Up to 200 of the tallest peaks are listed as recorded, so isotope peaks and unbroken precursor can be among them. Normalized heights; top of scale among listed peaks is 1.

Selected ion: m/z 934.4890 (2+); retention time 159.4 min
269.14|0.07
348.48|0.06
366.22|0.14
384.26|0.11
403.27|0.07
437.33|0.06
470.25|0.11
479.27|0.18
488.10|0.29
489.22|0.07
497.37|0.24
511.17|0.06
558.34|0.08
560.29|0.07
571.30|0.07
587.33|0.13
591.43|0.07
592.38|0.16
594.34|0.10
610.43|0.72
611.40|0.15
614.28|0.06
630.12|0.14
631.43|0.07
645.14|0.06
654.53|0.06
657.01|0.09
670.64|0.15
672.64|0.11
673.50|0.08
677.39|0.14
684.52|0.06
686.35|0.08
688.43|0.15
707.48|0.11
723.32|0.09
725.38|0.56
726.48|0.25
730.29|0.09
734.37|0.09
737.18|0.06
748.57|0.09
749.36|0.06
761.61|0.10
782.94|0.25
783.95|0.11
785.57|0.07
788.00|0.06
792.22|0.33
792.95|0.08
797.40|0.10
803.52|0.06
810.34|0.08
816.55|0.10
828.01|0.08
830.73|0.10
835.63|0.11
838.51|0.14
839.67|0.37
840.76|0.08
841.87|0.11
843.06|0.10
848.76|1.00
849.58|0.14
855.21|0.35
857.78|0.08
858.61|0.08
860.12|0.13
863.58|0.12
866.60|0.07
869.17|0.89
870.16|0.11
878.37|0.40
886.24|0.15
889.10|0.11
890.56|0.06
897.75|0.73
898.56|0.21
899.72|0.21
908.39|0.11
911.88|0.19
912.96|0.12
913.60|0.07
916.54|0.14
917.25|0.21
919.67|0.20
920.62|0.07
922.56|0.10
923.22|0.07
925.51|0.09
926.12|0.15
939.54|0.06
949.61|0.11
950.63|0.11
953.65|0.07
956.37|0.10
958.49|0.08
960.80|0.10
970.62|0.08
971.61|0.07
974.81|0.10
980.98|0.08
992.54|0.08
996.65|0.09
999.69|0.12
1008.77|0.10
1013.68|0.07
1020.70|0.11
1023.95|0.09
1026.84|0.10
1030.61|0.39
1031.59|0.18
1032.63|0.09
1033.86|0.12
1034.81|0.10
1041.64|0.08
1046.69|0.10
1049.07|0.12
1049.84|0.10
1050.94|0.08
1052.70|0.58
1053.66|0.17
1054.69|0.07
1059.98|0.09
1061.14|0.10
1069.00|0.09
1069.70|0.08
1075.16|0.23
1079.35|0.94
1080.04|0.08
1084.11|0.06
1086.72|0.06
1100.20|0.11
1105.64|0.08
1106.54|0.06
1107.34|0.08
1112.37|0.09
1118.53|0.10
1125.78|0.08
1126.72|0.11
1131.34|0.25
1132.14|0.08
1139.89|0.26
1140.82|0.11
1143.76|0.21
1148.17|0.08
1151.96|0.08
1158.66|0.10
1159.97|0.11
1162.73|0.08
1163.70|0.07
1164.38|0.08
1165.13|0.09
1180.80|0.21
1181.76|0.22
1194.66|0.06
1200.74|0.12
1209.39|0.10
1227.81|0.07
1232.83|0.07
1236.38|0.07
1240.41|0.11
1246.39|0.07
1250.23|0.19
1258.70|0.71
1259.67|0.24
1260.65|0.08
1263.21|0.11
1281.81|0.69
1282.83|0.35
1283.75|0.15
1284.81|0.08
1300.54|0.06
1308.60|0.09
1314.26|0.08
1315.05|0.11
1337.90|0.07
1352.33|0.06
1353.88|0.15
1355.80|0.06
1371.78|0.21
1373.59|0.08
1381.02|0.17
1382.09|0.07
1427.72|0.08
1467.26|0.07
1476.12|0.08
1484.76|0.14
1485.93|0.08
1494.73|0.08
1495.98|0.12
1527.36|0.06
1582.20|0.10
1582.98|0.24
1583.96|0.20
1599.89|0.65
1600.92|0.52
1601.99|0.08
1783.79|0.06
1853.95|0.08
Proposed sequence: [Carbamidomethyl]-DISDVTKDVIDILDHL
Conf.: 85%
Close rivals: D[Carbamidomethyl]ISDVTKDVIDILDHL, 5%
These differ only in where the modification sits.
Elemental formula: C81H134N20O30 | Theoretical neutral mass: 1866.9575 Da | Matched intensity: 39% | Backbone bonds with an ion: 13 of 15 | Source protein: Adenylate kinase (adk, P65201) | Residues: 200-215 | Species: Staphylococcus aureus | Stretches of unproven order: D4-V5, D8-V9
Ions assigned under the best match: 384.26: y3 +DHL, 497.37: y4 +L, 610.43: y5 +I, 725.38: y6 +D, 838.51: y7 +I, 1052.70: y9 +DV, 1180.80: y10 +K, 1281.81: y11 +T, 1495.98: y13 +DV, 748.57: y13²⁺, 1582.98: y14 +S, 792.22: y14²⁺, 848.76: y15²⁺ +I, 587.33: b5, 688.43: b6 +T, 816.55: b7 +K, 1030.61: b9 +DV, 1143.76: b10 +I, 1258.70: b11 +D, 1371.78: b12 +I, 1599.89: b14 +LD, 869.17: b15²⁺ +H, 366.22: y3-H2O, 592.38: y5-H2O, 707.48: y6-H2O, 1162.73: y10-H2O, 839.67: y15-H2O²⁺, 470.25: b4-H2O, 913.60: b8-H2O, 925.51: parent-H2O²⁺, 611.40: y5+i, 726.48: y6+i, 1031.59: b9+i, 1053.66: y9+i, 1259.67: b11+i, 1282.83: y11+i, 1583.96: y14+i, 1600.92: b14+i

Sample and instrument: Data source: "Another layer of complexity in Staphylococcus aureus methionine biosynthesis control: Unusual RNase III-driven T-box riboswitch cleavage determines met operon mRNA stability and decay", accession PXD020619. The specimen is from Staphylococcus aureus subsp. aureus str. Newman. Sample conditions: strain: Newman; material: cells; medium: chemically defined medium without methionine; treatment: methionine addition after methionine deprivation; dose: 10 mM methionine; time: 240 min after methionine addition; method: Orbitrap Elite, label-free. Peptides were generated by digestion with trypsin. Ions fragmented via CID. Low-resolution MS/MS; allow 0.5 m/z on fragment masses.